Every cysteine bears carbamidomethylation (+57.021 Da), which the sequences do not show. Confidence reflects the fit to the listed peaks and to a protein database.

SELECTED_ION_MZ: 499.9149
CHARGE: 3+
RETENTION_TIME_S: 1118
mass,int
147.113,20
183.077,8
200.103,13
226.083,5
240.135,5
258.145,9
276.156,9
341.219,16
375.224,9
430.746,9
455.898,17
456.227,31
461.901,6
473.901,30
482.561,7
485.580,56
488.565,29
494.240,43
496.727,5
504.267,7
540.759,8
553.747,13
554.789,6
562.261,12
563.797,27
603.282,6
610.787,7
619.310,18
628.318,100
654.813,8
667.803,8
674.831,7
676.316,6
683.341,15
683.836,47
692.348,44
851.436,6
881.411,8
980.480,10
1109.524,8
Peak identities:
628.32 → y10(2+)
683.84 → y11-NH3(2+)
692.35 → y11(2+)
494.24 → prec-NH3(3+)
563.80 → y9(2+)
147.11 → y1
619.31 → y10-H2O(2+)
683.34 → y11-H2O(2+)
553.75 → b9-NH3(2+)
562.26 → b9(2+)
258.15 → y2-H2O
430.75 → y7(2+)
375.22 → y3
276.16 → y2
667.80 → b11-NH3(2+)
504.27 → y4
554.79 → y9-H2O(2+)
603.28 → b10-NH3(2+)
461.90 → y11(3+)
676.32 → b11(2+)
226.08 → b2-NH3
Top hit: (carb)-AQEEHRTVEVEK (0.85)
Monoisotopic mass: 1496.7219 Da
Share of listed intensity explained: 60%
Backbone bonds with an ion: 8 of 11
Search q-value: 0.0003

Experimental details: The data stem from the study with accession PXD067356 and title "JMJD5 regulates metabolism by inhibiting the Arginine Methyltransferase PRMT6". Species in the dataset: Homo sapiens and Mus musculus. Sample conditions: genotype: JMJD5 catalytically dead mutant. Proteins were digested with trypsin. Acquisition: HCD on Orbitrap Fusion Lumos.